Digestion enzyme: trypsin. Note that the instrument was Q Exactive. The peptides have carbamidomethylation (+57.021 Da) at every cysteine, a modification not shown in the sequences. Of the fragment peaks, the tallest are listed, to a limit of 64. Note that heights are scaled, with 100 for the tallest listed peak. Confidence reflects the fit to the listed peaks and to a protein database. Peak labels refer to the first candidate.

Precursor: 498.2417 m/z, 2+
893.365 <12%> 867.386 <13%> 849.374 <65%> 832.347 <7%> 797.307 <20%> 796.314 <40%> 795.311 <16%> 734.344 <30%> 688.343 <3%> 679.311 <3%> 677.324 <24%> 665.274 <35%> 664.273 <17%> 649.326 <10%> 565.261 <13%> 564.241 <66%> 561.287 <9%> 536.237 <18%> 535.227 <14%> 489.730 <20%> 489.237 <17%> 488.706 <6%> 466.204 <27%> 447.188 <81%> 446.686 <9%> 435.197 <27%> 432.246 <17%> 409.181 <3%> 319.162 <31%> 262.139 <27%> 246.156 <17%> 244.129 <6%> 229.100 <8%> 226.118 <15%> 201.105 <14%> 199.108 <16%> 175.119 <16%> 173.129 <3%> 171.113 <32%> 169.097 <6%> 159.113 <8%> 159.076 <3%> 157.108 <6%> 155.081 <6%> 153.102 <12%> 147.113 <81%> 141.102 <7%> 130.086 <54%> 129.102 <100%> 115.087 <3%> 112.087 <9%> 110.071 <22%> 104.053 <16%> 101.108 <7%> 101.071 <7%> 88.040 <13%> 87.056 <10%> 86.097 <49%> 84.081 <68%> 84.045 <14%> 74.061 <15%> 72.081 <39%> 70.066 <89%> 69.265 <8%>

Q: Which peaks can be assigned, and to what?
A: {"147.11": "y1", "262.14": "y2", "319.16": "y3", "432.25": "y4", "561.29": "y5", "435.20": "b3", "564.24": "b4", "677.32": "b5", "734.34": "b6", "849.37": "b7", "129.10": "y1-18", "130.09": "y1-17", "244.13": "y2-18", "832.35": "b7-17", "649.33": "a5", "489.24": "parent-18^2", "489.73": "parent-17^2", "84.05": "imm E-18", "84.08": "imm K-17", "86.10": "imm L/I", "88.04": "imm D", "101.11": "imm K", "112.09": "imm R-17"}

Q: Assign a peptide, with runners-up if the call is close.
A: RYDEIGDK - 99%